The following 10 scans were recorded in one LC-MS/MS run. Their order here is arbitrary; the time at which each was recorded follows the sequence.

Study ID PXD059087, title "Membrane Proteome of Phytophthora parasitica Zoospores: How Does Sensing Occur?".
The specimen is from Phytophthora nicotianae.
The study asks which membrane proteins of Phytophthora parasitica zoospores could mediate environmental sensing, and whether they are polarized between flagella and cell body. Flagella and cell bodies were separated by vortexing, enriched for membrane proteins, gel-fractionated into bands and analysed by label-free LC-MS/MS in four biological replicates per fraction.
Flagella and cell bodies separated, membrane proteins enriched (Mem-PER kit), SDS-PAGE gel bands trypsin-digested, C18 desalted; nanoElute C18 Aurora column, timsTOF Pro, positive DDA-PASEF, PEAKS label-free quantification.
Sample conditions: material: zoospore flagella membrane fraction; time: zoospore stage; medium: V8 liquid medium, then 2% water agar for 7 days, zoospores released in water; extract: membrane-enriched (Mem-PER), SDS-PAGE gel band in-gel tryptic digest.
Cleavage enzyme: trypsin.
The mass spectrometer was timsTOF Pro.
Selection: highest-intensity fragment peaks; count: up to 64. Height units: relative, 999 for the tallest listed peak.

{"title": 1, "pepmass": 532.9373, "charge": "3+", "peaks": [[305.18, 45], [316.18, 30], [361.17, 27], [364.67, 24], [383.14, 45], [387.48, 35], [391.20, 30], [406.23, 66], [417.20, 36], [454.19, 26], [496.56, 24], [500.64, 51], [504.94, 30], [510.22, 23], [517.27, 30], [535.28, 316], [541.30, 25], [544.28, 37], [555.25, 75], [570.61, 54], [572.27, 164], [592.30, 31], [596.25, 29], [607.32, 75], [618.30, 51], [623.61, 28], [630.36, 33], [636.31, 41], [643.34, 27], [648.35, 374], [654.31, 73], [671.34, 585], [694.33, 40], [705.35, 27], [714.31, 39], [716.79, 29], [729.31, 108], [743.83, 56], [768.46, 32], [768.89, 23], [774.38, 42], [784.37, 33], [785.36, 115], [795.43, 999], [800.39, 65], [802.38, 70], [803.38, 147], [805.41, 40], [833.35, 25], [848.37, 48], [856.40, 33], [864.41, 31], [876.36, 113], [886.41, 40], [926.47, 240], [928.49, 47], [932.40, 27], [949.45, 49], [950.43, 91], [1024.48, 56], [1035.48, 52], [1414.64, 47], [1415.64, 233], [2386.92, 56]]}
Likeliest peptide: AKEENVMFIETSAK - 99%
Ion assignments:
y7: 795.43
b6: 671.34
y6: 648.35
y5: 535.28
y8: 926.47
b5: 572.27
b7-NH3: 785.36
b5-NH3: 555.25
b6-NH3: 654.31
b7: 802.38
y4: 406.23
b8: 949.45
y3: 305.18
a7: 774.38
a5: 544.28
y6-H2O: 630.36
b7-H2O: 784.37
y5-H2O: 517.27
a6: 643.34
tR = 19.4 min

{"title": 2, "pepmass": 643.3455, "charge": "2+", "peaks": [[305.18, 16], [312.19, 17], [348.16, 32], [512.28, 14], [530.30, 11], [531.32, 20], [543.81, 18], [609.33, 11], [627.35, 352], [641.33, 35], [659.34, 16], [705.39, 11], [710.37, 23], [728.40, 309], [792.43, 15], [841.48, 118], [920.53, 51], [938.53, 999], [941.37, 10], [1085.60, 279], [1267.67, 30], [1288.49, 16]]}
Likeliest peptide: EAFPITPPQASK - 99%
Ion assignments:
y9: 938.53
y6: 627.35
y7: 728.40
y10: 1085.60
y8: 841.48
y9-H2O: 920.53
b6-H2O: 641.33
b3: 348.16
int. PIT: 312.19
b6: 659.34
y5-H2O: 512.28
y5: 530.30
tR = 24.2 min

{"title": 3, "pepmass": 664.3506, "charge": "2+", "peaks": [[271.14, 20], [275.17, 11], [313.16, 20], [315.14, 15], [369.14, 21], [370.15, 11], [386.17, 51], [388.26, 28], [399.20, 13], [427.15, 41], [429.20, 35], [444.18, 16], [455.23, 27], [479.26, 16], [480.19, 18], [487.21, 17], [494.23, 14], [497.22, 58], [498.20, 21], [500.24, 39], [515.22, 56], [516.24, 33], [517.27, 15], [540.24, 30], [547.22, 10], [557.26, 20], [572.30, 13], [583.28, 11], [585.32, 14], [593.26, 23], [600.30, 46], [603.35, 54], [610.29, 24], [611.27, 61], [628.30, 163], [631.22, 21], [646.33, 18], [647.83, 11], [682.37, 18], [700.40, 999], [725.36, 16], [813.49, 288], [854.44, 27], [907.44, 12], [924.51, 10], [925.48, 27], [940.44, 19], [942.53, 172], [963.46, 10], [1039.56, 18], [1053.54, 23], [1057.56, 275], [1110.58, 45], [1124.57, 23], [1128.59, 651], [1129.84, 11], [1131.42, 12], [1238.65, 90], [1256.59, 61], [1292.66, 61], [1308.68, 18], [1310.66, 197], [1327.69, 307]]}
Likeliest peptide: AQADELPSQLAGK - 99%
Ion assignments:
y7: 700.40
y11: 1128.59
p: 1327.69
y8: 813.49
y10: 1057.56
y9: 942.53
b6: 628.30
y12-H2O: 1238.65
b6-NH3: 611.27
b5: 515.22
y6: 603.35
b4: 386.17
a6: 600.30
y11-H2O: 1110.58
int. ADEL: 429.20
y4: 388.26
b6-H2O: 610.29
b11: 1124.57
b4-NH3: 369.14
b3: 271.14
b9: 940.44
y10-H2O: 1039.56
a5: 487.21
y9-H2O: 924.51
tR = 19.1 min

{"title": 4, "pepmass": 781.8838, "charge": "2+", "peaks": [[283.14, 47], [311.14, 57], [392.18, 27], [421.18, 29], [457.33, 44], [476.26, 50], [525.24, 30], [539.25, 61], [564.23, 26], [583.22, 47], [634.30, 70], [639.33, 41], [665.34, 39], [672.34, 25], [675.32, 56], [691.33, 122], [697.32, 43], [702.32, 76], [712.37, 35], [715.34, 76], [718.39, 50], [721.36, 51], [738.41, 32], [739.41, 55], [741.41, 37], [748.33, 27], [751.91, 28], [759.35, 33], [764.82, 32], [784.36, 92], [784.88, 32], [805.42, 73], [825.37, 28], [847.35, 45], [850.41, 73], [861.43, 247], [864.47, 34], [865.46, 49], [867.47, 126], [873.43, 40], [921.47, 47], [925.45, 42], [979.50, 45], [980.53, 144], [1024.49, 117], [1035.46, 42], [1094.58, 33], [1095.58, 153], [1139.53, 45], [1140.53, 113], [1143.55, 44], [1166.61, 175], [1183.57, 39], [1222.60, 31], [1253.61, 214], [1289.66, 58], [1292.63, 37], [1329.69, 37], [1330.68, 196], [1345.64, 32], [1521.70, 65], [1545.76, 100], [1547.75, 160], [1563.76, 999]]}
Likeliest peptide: FYLDYGLGGTDVDK - 90%
Ion assignments:
y9: 861.43
y7: 691.33
y10: 1024.49
b5: 702.32
y6: 634.30
b4: 539.25
b2: 311.14
a2: 283.14
y11: 1139.53
b6: 759.35
tR = 32.3 min

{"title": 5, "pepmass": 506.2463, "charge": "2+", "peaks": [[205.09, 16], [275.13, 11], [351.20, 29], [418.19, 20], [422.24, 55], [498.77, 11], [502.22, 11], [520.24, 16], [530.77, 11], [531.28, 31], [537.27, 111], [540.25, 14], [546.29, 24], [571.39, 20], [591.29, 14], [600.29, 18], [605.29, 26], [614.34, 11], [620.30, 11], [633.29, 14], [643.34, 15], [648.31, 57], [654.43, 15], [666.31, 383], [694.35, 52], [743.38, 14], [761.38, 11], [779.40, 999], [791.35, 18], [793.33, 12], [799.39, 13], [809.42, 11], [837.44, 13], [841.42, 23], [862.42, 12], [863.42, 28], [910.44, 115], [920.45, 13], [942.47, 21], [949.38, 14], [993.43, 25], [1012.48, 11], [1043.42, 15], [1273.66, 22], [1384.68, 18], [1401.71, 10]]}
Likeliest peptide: TMIEDAGFK - 99%
Ion assignments:
y7: 779.40
y6: 666.31
y8: 910.44
y5: 537.27
y6-H2O: 648.31
y4: 422.24
y3: 351.20
y5-NH3: 520.24
y7-H2O: 761.38
tR = 19.6 min

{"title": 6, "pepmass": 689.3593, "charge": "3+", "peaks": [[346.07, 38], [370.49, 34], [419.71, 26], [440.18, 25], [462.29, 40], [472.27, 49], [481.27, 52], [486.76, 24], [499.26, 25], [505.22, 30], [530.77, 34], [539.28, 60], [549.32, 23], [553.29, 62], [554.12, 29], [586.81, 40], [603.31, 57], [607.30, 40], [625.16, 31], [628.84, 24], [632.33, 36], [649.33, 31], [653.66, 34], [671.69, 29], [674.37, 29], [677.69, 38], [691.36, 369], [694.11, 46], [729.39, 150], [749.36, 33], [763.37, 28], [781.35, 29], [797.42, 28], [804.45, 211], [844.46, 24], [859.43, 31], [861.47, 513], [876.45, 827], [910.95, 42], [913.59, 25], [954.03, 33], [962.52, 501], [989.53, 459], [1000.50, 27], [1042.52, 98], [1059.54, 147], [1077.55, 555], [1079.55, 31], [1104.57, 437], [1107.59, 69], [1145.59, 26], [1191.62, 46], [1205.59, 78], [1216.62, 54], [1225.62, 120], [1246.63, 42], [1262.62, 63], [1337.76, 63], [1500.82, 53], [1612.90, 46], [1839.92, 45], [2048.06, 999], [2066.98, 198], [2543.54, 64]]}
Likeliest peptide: VKLDGTDFIDTGLNDLTTK - 99%
Ion assignments:
b8: 876.45
y10: 1077.55
y8: 861.47
y9: 962.52
b9: 989.53
b10: 1104.57
y6: 691.36
y7: 804.45
b7: 729.39
y10-H2O: 1059.54
b12: 1262.62
y10(2+): 539.28
b11(2+): 603.31
y17-H2O(2+): 910.95
y4: 462.29
y11-H2O(2+): 586.81
b16(2+): 859.43
b9-NH3(2+): 486.76
tR = 34.3 min

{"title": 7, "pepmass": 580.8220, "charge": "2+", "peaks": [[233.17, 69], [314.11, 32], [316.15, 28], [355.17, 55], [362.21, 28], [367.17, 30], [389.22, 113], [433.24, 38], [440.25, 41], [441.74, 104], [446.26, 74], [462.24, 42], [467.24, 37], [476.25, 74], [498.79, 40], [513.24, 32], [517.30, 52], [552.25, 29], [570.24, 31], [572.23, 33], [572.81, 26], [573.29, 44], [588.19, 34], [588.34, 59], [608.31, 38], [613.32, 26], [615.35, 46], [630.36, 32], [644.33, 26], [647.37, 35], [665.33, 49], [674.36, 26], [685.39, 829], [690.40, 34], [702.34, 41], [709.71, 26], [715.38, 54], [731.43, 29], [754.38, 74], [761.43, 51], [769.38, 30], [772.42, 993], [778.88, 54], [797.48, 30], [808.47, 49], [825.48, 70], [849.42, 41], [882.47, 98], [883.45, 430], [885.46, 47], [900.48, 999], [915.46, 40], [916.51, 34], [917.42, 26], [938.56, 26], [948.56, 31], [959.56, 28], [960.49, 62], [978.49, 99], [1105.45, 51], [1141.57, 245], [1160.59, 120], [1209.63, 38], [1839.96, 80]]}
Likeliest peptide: FIQSPAADIAK - 99%
Ion assignments:
y9: 900.48
y8: 772.42
y7: 685.39
y9-NH3: 883.45
b3: 389.22
y9-H2O(2+): 441.74
y9-H2O: 882.47
b4: 476.25
y4: 446.26
a2: 233.17
y6: 588.34
int. PAAD: 355.17
b7: 715.38
y5: 517.30
b5: 573.29
b6: 644.33
tR = 20.5 min

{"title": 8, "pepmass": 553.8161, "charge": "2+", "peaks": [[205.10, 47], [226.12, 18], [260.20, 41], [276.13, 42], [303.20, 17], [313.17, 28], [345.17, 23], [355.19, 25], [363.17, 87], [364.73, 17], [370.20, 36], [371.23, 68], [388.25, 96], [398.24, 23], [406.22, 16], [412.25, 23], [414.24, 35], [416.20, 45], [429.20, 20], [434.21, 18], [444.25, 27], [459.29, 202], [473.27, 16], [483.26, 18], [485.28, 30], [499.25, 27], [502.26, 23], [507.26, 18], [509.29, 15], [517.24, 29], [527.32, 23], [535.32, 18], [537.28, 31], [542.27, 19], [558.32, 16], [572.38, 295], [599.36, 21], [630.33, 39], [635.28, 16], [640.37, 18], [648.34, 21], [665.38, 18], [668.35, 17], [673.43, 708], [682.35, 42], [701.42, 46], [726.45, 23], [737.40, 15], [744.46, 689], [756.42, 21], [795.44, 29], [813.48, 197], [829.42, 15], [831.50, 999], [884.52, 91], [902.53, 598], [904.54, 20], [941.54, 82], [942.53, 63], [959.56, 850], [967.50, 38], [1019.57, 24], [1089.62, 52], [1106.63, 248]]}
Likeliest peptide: FGASATIAQLK - 99%
Ion assignments:
y8: 831.50
y10: 959.56
y6: 673.43
y7: 744.46
y9: 902.53
y5: 572.38
p: 1106.63
y4: 459.29
y8-H2O: 813.48
y3: 388.25
y9-H2O: 884.52
b4: 363.17
y10-H2O: 941.54
y3-NH3: 371.23
y10-NH3: 942.53
b2: 205.10
b5-H2O: 416.20
b3: 276.13
y2: 260.20
b7-H2O: 630.33
int. TIAQ: 414.24
b6-H2O: 517.24
y7-H2O: 726.45
b7: 648.34
b5: 434.21
b9-H2O: 829.42
tR = 22.7 min

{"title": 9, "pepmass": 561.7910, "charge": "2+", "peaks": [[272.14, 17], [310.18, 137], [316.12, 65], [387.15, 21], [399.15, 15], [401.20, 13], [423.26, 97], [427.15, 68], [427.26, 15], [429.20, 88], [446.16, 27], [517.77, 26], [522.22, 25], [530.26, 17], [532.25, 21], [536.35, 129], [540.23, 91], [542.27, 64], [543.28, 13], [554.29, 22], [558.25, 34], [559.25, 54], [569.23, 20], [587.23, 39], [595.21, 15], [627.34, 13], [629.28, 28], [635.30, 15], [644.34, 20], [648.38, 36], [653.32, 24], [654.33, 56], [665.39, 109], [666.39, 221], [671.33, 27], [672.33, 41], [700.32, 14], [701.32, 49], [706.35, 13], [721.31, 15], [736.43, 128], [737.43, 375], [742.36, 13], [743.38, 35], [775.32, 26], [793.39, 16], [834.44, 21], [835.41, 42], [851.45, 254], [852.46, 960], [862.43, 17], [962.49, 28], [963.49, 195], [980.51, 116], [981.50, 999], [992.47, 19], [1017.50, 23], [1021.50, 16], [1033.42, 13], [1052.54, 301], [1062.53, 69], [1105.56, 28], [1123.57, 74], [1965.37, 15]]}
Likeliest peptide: AAEDAELIYK - 99%
Ion assignments:
y7: 851.45
y2: 310.18
y4: 536.35
y6: 736.43
y8: 980.51
y5: 665.39
y3: 423.26
b6: 587.23
y8-H2O: 962.49
b4: 387.15
b7: 700.32
tR = 18.2 min

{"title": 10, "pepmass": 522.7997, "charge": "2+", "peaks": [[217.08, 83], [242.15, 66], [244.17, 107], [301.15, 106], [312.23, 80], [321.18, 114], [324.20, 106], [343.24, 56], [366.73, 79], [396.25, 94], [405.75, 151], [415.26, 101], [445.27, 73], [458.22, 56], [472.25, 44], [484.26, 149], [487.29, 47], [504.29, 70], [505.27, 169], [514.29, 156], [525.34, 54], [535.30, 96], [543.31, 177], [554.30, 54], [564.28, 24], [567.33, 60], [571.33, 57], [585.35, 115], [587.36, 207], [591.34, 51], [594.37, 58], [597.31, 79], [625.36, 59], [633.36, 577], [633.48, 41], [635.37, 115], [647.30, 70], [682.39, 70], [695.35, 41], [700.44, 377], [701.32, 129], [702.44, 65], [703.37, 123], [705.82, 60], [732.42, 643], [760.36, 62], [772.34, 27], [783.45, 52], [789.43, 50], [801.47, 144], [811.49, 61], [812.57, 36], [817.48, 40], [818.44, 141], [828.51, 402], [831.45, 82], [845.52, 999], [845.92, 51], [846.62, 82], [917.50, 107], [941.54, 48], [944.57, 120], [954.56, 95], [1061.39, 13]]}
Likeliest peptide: SEQLIMVPK - 90%
Ion assignments:
y7: 828.51
y6: 700.44
y5: 587.36
y2: 244.17
b2: 217.08
y3: 343.24
b4: 458.22
tR = 23.9 min